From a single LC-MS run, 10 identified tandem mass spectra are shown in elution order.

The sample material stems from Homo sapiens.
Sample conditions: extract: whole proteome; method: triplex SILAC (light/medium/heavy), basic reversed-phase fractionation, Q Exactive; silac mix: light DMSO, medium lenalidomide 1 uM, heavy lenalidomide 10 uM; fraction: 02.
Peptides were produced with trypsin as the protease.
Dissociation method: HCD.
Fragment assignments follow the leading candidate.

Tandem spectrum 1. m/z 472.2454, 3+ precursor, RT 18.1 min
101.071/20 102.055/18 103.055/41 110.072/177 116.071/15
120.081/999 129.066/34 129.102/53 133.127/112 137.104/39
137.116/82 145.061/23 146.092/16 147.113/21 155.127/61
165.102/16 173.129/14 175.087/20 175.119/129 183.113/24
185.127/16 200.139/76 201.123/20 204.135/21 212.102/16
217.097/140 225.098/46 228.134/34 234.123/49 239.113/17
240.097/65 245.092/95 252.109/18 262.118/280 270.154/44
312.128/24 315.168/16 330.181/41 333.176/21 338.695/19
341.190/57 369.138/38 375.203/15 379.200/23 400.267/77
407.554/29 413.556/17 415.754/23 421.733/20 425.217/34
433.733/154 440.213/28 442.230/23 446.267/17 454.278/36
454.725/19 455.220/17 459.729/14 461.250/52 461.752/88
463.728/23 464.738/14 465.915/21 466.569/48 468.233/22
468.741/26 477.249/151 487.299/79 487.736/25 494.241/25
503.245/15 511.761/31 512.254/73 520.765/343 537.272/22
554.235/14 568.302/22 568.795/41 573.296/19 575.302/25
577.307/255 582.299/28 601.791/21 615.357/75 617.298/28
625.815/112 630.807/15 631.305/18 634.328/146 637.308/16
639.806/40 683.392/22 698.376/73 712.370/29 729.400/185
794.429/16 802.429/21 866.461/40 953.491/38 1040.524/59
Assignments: 101.07 = Q immonium | 110.07 = H immonium | 120.08 = F immonium | 173.13 = int(IS-CO) | 175.12 = y(1) | 183.11 = int(IS-H2O) | 200.14 = int(NI-CO) | 201.12 = int(IS) | 225.10 = int(SH) | 228.13 = int(NI) | 234.12 = a(2) | 245.09 = b(2)-NH3 | 252.11 = int(HN) | 262.12 = b(2) | 312.13 = int(SSH) | 315.17 = int(NIS) | 375.20 = b(3) | 400.27 = y(3) | 425.22 = y(7)-NH3^2 | 433.73 = y(7)^2 | 466.57 = parent-NH3^3 | 468.74 = y(8)-NH3^2 | 477.25 = y(8)^2 | 487.30 = y(4) | 511.76 = y(9)-H2O^2 | 512.25 = y(9)-NH3^2 | 520.77 = y(9)^2 | 568.30 = y(10)-H2O^2 | 568.80 = y(10)-NH3^2 | 577.31 = y(10)^2 | 615.36 = y(5) | 625.82 = y(11)-NH3^2 | 634.33 = y(11)^2 | 712.37 = y(6)-NH3 | 729.40 = y(6) | 866.46 = y(7) | 953.49 = y(8) | 1040.52 = y(9)
Putative peptide: FNISSHNQSPKR
Est. probability: 99%
Theoretical neutral mass: 1413.7113 Da
Precursor error: +2.2 ppm
Intensity explained: 67%
Bond coverage: 10 of 11
Residues whose order the peaks leave open: P10-K11

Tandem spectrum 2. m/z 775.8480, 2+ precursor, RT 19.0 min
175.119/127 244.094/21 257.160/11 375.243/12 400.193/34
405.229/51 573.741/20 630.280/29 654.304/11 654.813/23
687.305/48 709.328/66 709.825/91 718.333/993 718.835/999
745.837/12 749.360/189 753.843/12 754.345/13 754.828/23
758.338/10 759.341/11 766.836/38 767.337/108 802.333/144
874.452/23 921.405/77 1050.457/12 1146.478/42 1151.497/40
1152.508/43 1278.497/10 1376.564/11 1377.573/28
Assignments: 175.12 = y(1) | 244.09 = b(2) | 257.16 = y(2)-NH3 | 400.19 = b(3) | 405.23 = y(3) | 573.74 = b(10)^2 | 630.28 = b(5) | 654.30 = y(11)^2 | 687.31 = b(6) | 709.33 = y(12)-H2O^2 | 709.83 = y(12)-NH3^2 | 718.33 = y(12)^2 | 718.84 = y(12)^2 13C | 749.36 = y(6) | 766.84 = parent-H2O^2 | 767.34 = parent-NH3^2 | 802.33 = b(7) | 921.41 = y(8) | 1050.46 = y(9) | 1146.48 = b(10) | 1151.50 = y(10) | 1152.51 = y(10) 13C | 1376.56 = b(12)
Putative peptide: DQRTEGDSQEMVR
Est. probability: 99%
Theoretical neutral mass: 1549.6791 Da
Precursor error: +1.5 ppm
Intensity explained: 95%
Bond coverage: 9 of 12
Residues whose order the peaks leave open: S8-E10, M11-V12

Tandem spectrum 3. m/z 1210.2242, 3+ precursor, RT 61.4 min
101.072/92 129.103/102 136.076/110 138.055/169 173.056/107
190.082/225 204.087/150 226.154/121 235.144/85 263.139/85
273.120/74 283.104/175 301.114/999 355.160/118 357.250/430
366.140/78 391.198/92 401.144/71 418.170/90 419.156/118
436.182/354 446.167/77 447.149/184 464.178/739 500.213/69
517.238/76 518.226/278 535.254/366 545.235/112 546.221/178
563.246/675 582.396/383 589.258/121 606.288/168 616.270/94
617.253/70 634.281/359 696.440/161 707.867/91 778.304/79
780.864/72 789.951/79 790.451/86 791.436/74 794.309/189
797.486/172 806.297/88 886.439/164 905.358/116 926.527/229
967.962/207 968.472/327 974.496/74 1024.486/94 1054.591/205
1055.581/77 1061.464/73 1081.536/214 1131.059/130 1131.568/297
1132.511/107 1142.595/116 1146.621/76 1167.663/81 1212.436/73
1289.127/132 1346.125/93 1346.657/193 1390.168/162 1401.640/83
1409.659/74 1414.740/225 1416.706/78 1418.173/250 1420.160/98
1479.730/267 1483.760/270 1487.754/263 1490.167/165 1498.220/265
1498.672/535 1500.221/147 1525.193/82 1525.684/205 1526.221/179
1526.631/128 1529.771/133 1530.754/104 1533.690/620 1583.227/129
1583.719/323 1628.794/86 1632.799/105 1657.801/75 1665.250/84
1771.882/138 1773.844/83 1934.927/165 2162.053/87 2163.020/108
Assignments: 101.07 = Q immonium | 129.10 = y(1)-H2O | 136.08 = Y immonium | 173.06 = b(2) | 226.15 = int(PK) | 235.14 = int(YV-CO) | 263.14 = int(YV) | 273.12 = a(3) | 283.10 = b(3)-H2O | 301.11 = b(3) | 357.25 = y(3) | 391.20 = int(QYV) | 436.18 = a(4) | 446.17 = b(4)-H2O | 447.15 = b(4)-NH3 | 464.18 = b(4) | 535.25 = a(5) | 545.24 = b(5)-H2O | 546.22 = b(5)-NH3 | 563.25 = b(5) | 582.40 = y(5) | 606.29 = a(6) | 616.27 = b(6)-H2O | 617.25 = b(6)-NH3 | 634.28 = b(6) | 696.44 = y(6) | 707.87 = y(12)^2 | 794.31 = b(7) | 797.49 = y(7) | 886.44 = y(15)^2 | 926.53 = y(8) | 967.96 = y(16)^2 | 968.47 = y(16)^2 13C | 1054.59 = y(9) | 1081.54 = y(18)^2 | 1131.06 = y(19)^2 | 1131.57 = y(19)^2 13C | 1167.66 = y(10) | 1212.44 = b(11) | 1289.13 = y(22)^2 | 1346.13 = y(23)^2 | 1409.66 = y(25)-NH3^2 | 1414.74 = y(12) | 1418.17 = y(25)^2 | 1525.19 = y(27)-NH3^2 | 1525.68 = y(27)-NH3^2 13C | 1529.77 = y(13) | 1533.69 = y(27)^2 | 1583.23 = y(28)^2 | 1583.72 = y(28)^2 13C | 1657.80 = y(14) | 1771.88 = y(15) | 1934.93 = y(16) | 2162.05 = y(18)
Putative peptide: N[Deamidated]GQYVAC[Carbamidomethyl]GSNC[Carbamidomethyl]GVVNIYNQDSC[Carbamidomethyl]LQETNPKPIK
Est. probability: 98%
Theoretical neutral mass: 3627.6392 Da
Precursor error: +3.2 ppm
Intensity explained: 65%
Bond coverage: 23 of 31
Residues whose order the peaks leave open: N1-G2, G8-S9, G12-V13, N15-I16, S21-C22, P28-K29, P30-K32

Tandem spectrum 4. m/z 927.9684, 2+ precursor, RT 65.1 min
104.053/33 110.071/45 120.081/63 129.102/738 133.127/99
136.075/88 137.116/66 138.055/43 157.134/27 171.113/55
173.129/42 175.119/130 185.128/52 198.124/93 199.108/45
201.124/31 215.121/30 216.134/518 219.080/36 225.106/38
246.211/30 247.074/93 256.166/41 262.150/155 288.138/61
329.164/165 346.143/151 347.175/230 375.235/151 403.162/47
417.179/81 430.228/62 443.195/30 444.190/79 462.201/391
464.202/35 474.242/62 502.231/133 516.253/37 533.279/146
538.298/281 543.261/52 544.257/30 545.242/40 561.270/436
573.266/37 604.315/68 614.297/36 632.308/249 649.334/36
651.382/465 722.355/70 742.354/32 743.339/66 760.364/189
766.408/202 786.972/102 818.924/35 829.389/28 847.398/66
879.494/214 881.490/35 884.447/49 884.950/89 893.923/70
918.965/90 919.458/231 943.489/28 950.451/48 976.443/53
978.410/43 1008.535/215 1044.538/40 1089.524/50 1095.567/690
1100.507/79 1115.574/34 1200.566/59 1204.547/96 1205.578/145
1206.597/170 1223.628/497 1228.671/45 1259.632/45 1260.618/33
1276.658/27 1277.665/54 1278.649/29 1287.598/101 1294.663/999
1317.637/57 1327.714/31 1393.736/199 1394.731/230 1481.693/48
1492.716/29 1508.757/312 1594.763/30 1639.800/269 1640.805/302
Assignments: 104.05 = M immonium | 136.08 = Y immonium | 171.11 = int(VA) | 173.13 = int(LS-CO) | 175.12 = y(1) | 198.12 = b(2)-H2O | 199.11 = b(2)-NH3 | 201.12 = int(LS) | 216.13 = b(2) | 219.08 = int(MD-CO) | 247.07 = int(MD) | 262.15 = y(2) | 329.16 = b(3)-H2O | 346.14 = int(MDV) | 347.18 = b(3) | 375.24 = y(3) | 417.18 = int(MDVA) | 444.19 = b(4)-H2O | 462.20 = b(4) | 474.24 = int(KMDV) | 533.28 = a(5) | 538.30 = y(4) | 543.26 = b(5)-H2O | 561.27 = b(5) | 604.32 = a(6) | 614.30 = b(6)-H2O | 632.31 = b(6) | 651.38 = y(5) | 742.35 = b(7)-H2O | 743.34 = b(7)-NH3 | 760.36 = b(7) | 766.41 = y(6) | 829.39 = b(8)-H2O | 847.40 = b(8) | 879.49 = y(7) | 884.45 = y(15)^2 | 884.95 = y(15)^2 13C | 918.97 = parent-H2O^2 | 919.46 = parent-NH3^2 | 976.44 = b(9) | 1008.54 = y(8) | 1089.52 = b(10) | 1095.57 = y(9) | 1204.55 = b(11) | 1206.60 = y(10)-NH3 | 1223.63 = y(10) | 1276.66 = y(11)-H2O | 1294.66 = y(11) | 1317.64 = b(12) | 1393.74 = y(12) | 1394.73 = y(12) 13C | 1508.76 = y(13) | 1639.80 = y(14) | 1640.81 = y(14) 13C
Putative peptide: SKMDVAQSELDIYLSR
Est. probability: 99%
Theoretical neutral mass: 1853.9193 Da
Precursor error: +1.6 ppm
Intensity explained: 76%
Bond coverage: 15 of 15
Residues whose order the peaks leave open: none

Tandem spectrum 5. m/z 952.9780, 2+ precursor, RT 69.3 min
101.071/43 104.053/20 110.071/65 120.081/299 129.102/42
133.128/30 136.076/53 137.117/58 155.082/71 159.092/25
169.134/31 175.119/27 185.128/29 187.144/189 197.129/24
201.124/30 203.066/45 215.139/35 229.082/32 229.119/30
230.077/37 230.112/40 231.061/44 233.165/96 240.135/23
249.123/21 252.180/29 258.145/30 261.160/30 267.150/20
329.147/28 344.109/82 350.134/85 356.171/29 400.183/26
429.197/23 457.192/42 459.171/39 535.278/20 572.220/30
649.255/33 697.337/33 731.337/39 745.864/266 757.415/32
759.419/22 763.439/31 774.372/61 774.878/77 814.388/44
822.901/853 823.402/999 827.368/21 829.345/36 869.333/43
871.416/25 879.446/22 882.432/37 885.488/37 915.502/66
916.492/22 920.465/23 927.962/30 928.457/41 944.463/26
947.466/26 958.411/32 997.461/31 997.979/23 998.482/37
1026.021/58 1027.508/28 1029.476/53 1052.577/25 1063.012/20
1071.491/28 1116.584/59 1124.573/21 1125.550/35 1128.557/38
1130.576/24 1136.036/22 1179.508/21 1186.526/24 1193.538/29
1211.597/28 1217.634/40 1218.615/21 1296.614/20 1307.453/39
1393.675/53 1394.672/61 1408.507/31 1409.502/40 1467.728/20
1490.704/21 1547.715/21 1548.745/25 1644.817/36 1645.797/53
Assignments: 120.08 = F immonium | 159.09 = W immonium | 175.12 = y(1) | 233.17 = a(2) | 261.16 = b(2) | 697.34 = y(11)^2 | 745.86 = y(12)^2 | 774.37 = y(13)^2 | 774.88 = y(13)^2 13C | 814.39 = y(14)-NH3^2 | 822.90 = y(14)^2 | 823.40 = y(14)^2 13C | 879.45 = y(15)^2 | 882.43 = y(6) | 944.46 = parent-NH3^2 | 997.46 = y(7) | 1125.55 = y(8) | 1296.61 = y(10) | 1393.68 = y(11) | 1394.67 = y(11) 13C | 1490.70 = y(12) | 1547.72 = y(13) | 1644.82 = y(14)
Putative peptide: FIPGPPGNKDLC[Carbamidomethyl]FTWR
Est. probability: 99%
Theoretical neutral mass: 1903.9403 Da
Precursor error: +0.6 ppm
Intensity explained: 53%
Bond coverage: 10 of 15
Residues whose order the peaks leave open: G7-N8, L11-W15

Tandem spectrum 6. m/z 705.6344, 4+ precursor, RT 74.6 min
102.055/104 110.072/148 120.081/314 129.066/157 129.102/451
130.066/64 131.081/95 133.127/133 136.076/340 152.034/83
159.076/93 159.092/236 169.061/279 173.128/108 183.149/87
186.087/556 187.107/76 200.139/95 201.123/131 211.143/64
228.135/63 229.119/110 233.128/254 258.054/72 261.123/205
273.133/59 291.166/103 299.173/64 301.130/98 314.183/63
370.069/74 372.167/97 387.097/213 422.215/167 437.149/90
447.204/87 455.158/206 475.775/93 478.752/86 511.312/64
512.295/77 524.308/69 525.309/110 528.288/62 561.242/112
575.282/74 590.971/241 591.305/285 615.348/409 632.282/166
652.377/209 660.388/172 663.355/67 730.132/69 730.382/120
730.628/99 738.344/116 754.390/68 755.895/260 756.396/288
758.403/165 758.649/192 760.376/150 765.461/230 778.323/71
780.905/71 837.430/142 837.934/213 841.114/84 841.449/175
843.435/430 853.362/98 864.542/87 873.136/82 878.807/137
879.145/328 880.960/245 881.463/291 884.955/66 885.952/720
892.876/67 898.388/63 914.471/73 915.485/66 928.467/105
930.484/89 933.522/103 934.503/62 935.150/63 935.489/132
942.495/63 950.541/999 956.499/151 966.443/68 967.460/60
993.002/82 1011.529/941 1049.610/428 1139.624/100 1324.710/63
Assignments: 129.10 = y(1)-H2O | 136.08 = Y immonium | 159.09 = W immonium | 169.06 = b(2)-NH3 | 183.15 = int(PI-CO) | 186.09 = b(2) | 200.14 = int(AK) | 201.12 = int(LD-CO) | 211.14 = int(PI) | 228.14 = int(NI) | 229.12 = int(LD) | 233.13 = int(PY-CO) | 261.12 = int(PY) | 273.13 = int(WN-CO) | 291.17 = y(3) | 299.17 = b(3) | 301.13 = int(WN) | 314.18 = int(NAK) | 372.17 = int(WNA) | 447.20 = int(PYW) | 475.78 = b(9)^2 | 512.30 = b(5) | 525.31 = b(10)^2 | 561.24 = int(PYWN) | 590.97 = y(16)^3 | 591.31 = y(16)^3 13C | 615.35 = y(6) | 632.28 = int(PYWNA) | 755.90 = y(14)^2 | 756.40 = y(14)^2 13C | 760.38 = int(PYWNAK) | 837.43 = y(15)^2 | 837.93 = y(15)^2 13C | 841.11 = y(23)^3 | 841.45 = y(23)^3 13C | 843.44 = y(8) | 878.81 = y(24)^3 | 879.15 = y(24)^3 13C | 885.95 = y(16)^2 | 914.47 = y(9) | 933.52 = b(9)-NH3 | 935.49 = y(17)^2 | 950.54 = b(9) | 993.00 = y(18)^2 | 1011.53 = y(10) | 1049.61 = b(10) | 1139.62 = y(11) | 1324.71 = y(13)
Putative peptide: GQLGRPILDVPYWNAKPAPMPNIGSK
Est. probability: 99%
Theoretical neutral mass: 2818.4952 Da
Precursor error: +4.7 ppm
Intensity explained: 65%
Bond coverage: 15 of 25
Residues whose order the peaks leave open: G1-Q2, G4-R5, P6-L8, N14-A15, P19-M20, P21-I23, G24-K26

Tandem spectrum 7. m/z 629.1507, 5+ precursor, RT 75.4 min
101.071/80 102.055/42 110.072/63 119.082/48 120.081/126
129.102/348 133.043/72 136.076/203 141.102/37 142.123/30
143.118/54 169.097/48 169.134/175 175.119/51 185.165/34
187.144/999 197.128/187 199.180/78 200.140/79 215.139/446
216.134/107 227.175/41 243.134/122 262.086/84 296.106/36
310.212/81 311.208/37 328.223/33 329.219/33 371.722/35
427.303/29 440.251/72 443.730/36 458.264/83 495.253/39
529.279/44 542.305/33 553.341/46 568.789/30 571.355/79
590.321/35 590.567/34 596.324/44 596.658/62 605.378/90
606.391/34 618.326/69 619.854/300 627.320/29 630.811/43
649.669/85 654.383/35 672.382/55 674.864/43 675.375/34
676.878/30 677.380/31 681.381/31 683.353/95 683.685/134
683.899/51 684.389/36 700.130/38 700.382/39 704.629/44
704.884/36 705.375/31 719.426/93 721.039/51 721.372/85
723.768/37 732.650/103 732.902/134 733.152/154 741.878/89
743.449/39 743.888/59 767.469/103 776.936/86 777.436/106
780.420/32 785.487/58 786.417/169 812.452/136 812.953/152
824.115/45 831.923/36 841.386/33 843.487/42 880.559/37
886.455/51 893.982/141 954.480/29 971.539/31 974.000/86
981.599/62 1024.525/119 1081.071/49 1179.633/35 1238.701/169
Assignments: 101.07 = Q immonium | 102.06 = E immonium | 110.07 = H immonium | 120.08 = F immonium | 133.04 = C(cam) immonium | 136.08 = Y immonium | 175.12 = y(1) | 187.14 = a(2) | 197.13 = b(2)-H2O | 199.18 = int(LI-CO) | 200.14 = int(AK) | 215.14 = b(2) | 216.13 = int(SK) | 227.18 = int(LI) | 243.13 = int(IE) | 262.09 = int(TC[Carbamidomethyl]) | 310.21 = b(3)-H2O | 311.21 = int(SKL-H2O) | 328.22 = b(3) | 329.22 = int(SKL) | 371.72 = y(6)^2 | 458.26 = int(IESK) | 596.32 = y(16)^3 | 596.66 = y(16)^3 13C | 605.38 = y(5) | 619.85 = y(11)^2 | 649.67 = y(17)^3 | 654.38 = b(6)-H2O | 683.35 = y(18)^3 | 683.69 = y(18)^3 13C | 683.90 = y(12)^2 | 719.43 = y(13)^2 | 721.04 = y(19)^3 | 721.37 = y(19)^3 13C | 767.47 = b(7)-H2O | 776.94 = y(14)^2 | 777.44 = y(14)^2 13C | 786.42 = y(21)^3 | 812.45 = y(15)^2 | 812.95 = y(15)^2 13C | 824.12 = y(22)^3 | 843.49 = y(7) | 893.98 = y(16)^2 | 971.54 = y(8) | 974.00 = y(17)^2 | 981.60 = b(9) | 1024.53 = y(18)^2 | 1081.07 = y(19)^2 | 1238.70 = y(11)
Putative peptide: TLIESKLPVITC[Carbamidomethyl]YADAKPGLQTHGFIIR
Est. probability: 99%
Theoretical neutral mass: 3140.7056 Da
Precursor error: +3.7 ppm
Intensity explained: 67%
Bond coverage: 18 of 27
Residues whose order the peaks leave open: T1-L2, E4-K6, P8-V9, P18-L20, G24-I27

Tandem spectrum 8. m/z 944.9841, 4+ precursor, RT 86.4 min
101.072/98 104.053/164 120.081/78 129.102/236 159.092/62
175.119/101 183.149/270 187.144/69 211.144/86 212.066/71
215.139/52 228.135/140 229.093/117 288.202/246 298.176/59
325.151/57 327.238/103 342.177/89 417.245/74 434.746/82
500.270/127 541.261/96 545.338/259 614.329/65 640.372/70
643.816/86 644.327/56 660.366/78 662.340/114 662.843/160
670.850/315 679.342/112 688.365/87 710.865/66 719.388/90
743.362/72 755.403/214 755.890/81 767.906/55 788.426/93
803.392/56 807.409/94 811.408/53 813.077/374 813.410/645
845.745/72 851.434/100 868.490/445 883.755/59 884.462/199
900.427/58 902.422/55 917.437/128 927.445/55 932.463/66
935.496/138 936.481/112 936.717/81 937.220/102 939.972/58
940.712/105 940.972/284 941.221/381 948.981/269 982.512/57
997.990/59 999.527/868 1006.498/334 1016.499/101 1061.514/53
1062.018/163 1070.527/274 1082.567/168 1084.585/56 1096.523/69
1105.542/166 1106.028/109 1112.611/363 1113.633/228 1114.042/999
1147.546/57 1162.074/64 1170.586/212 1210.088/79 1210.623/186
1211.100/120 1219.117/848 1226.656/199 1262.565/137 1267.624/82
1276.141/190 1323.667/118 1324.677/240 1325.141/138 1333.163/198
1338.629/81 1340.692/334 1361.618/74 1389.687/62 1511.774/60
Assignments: 101.07 = Q immonium | 104.05 = M immonium | 120.08 = F immonium | 159.09 = W immonium | 175.12 = y(1) | 211.14 = b(2)-NH3 | 228.14 = int(IN) | 229.09 = int(NN) | 288.20 = y(2) | 298.18 = int(PLS) | 327.24 = b(3) | 342.18 = int(INN) | 417.25 = y(3) | 434.75 = b(8)^2 | 500.27 = b(9)^2 | 541.26 = int(PLSQD) | 545.34 = y(4) | 640.37 = b(6) | 660.37 = y(5) | 662.34 = b(12)-NH3^2 | 662.84 = y(10)^2 | 670.85 = b(12)^2 | 710.87 = b(13)-NH3^2 | 719.39 = b(13)^2 | 755.40 = b(7) | 755.89 = y(11)^2 | 788.43 = y(6) | 813.08 = y(20)^3 | 813.41 = y(20)^3 13C | 868.49 = b(8) | 884.46 = y(14)^2 | 932.46 = b(17)-NH3^2 | 935.50 = y(7) | 939.97 = y(15)-H2O^2 | 940.71 = parent-NH3^4 | 940.97 = b(17)^2 | 948.98 = y(15)^2 | 982.51 = b(9)-NH3 | 997.99 = y(16)-NH3^2 | 999.53 = b(9) | 1006.50 = y(16)^2 | 1061.51 = y(17)-H2O^2 | 1062.02 = y(17)-NH3^2 | 1070.53 = y(17)^2 | 1082.57 = y(8) | 1105.54 = y(18)-NH3^2 | 1112.61 = b(10) | 1114.04 = y(18)^2 | 1162.07 = y(19)-NH3^2 | 1170.59 = y(19)^2 | 1210.09 = y(20)-H2O^2 | 1219.12 = y(20)^2 | 1226.66 = b(11) | 1267.62 = y(21)-NH3^2 | 1276.14 = y(21)^2 | 1323.67 = b(12)-NH3 | 1324.68 = y(10) | 1333.16 = y(22)^2 | 1340.69 = b(12) | 1389.69 = y(23)^2 | 1511.77 = y(25)^2
Putative peptide: KVVGQQDLMINNPLSQDEGSLWNKFFQDKELR
Est. probability: 99%
Theoretical neutral mass: 3775.8992 Da
Precursor error: +2.1 ppm
Intensity explained: 75%
Bond coverage: 24 of 31
Residues whose order the peaks leave open: K1-V3, G4-Q6, G19-L21, N23-K24

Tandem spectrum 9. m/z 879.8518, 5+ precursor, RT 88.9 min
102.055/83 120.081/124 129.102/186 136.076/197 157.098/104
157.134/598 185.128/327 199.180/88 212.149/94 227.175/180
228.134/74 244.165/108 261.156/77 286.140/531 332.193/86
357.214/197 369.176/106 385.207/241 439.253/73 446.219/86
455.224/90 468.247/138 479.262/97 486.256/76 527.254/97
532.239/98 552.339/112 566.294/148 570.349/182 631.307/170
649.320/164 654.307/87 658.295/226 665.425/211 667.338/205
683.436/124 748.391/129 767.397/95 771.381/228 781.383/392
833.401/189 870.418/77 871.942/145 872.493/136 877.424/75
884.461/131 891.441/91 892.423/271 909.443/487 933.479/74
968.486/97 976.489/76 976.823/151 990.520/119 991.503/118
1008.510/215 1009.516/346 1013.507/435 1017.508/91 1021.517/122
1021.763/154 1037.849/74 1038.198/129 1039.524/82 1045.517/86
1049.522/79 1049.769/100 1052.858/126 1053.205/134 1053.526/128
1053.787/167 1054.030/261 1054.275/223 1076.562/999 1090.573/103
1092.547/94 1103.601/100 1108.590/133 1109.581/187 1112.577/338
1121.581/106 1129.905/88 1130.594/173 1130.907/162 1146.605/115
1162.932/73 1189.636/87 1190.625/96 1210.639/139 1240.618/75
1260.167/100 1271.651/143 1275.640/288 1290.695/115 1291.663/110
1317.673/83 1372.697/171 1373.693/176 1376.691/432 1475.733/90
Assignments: 102.06 = E immonium | 120.08 = F immonium | 129.10 = y(1)-H2O | 136.08 = Y immonium | 157.13 = a(2) | 185.13 = b(2) | 261.16 = y(2) | 332.19 = y(3) | 446.22 = y(8)-H2O^2 | 455.22 = y(8)^2 | 479.26 = y(4) | 566.29 = y(5) | 649.32 = y(6)-H2O | 667.34 = y(6) | 781.38 = y(7) | 891.44 = y(8)-H2O | 892.42 = y(8)-NH3 | 909.44 = y(8) | 976.49 = y(26)^3 | 976.82 = y(26)^3 13C | 1008.51 = y(9) | 1009.52 = y(27)^3 | 1037.85 = b(29)^3 | 1121.58 = y(10) | 1129.91 = b(31)^3 | 1146.61 = b(22)^2 | 1162.93 = b(32)^3 | 1210.64 = b(23)^2 | 1260.17 = b(24)^2 | 1317.67 = b(25)^2
Putative peptide: ALENTAVKADNIEVFAQGHGIIQVDKAYDYLVQNTSFANK
Est. probability: 90%
Theoretical neutral mass: 4394.2183 Da
Precursor error: +1.0 ppm
Intensity explained: 32%
Bond coverage: 17 of 39
Residues whose order the peaks leave open: A1-L2, E3-E13, F15-I22, K26-D29, N39-K40

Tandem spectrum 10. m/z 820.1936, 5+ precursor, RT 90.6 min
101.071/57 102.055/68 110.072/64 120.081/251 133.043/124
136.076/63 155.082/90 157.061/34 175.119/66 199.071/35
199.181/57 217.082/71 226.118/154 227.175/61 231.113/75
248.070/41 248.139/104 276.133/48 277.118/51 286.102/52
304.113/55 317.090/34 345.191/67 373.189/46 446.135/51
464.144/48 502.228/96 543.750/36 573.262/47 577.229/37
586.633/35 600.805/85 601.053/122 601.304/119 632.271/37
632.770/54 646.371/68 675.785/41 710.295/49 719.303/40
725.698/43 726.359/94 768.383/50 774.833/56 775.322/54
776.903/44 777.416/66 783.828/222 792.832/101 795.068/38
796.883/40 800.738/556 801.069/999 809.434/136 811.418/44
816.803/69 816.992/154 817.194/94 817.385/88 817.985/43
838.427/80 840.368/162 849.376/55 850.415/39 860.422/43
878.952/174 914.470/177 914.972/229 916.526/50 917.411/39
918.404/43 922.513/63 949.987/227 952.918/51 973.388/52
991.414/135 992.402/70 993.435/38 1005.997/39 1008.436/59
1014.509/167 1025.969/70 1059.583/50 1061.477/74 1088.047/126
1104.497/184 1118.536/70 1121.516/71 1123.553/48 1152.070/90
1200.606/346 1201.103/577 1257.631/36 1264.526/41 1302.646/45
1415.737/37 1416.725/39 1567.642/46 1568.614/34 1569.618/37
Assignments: 101.07 = a(1) | 102.06 = E immonium | 110.07 = H immonium | 120.08 = F immonium | 133.04 = C(cam) immonium | 136.08 = Y immonium | 155.08 = int(PG) | 175.12 = y(1) | 199.07 = int(DT-H2O) | 199.18 = int(II-CO) | 217.08 = int(DT) | 226.12 = int(PGA) | 227.18 = int(II) | 248.07 = int(C[Carbamidomethyl]S) | 248.14 = a(2) | 276.13 = b(2) | 277.12 = int(FE) | 286.10 = int(SSE-H2O) | 304.11 = int(SSE) | 373.19 = int(PGAF) | 464.14 = int(C[Carbamidomethyl]SSE) | 502.23 = int(PGAFE) | 573.26 = int(PGAFEA) | 632.27 = b(11)-H2O^2 | 632.77 = b(11)-NH3^2 | 646.37 = y(5) | 675.79 = b(12)-H2O^2 | 719.30 = b(13)-H2O^2 | 725.70 = y(18)^3 | 768.38 = y(20)^3 | 776.90 = y(12)^2 | 783.83 = b(14)-H2O^2 | 792.83 = b(14)^2 | 800.74 = y(21)^3 | 801.07 = y(21)^3 13C | 809.43 = y(6) | 838.43 = y(22)^3 | 840.37 = b(15)-H2O^2 | 849.38 = b(15)^2 | 878.95 = y(14)^2 | 914.47 = y(15)^2 | 914.97 = y(15)^2 13C | 917.41 = b(17)-H2O^2 | 922.51 = y(7) | 949.99 = y(16)^2 | 952.92 = b(18)-H2O^2 | 991.41 = b(9)-NH3 | 1006.00 = y(17)-NH3^2 | 1008.44 = b(9) | 1014.51 = y(17)^2 | 1059.58 = y(8) | 1088.05 = y(18)^2 | 1104.50 = b(10)-NH3 | 1121.52 = b(10) | 1123.55 = y(19)^2 | 1152.07 = y(20)^2 | 1200.61 = y(21)^2 | 1201.10 = y(21)^2 13C | 1264.53 = b(11)-NH3 | 1302.65 = y(10) | 1415.74 = y(11) | 1567.64 = b(14)-NH3
Putative peptide: QFDTDRSGTIC[Carbamidomethyl]SSELPGAFEAAGFHLNEHLYNMIIR
Est. probability: 99%
Theoretical neutral mass: 4095.9207 Da
Precursor error: +2.7 ppm
Intensity explained: 77%
Bond coverage: 20 of 35
Residues whose order the peaks leave open: Q1-F2, D3-T9, C11-E14, G23-F24, N27-E28, N32-I35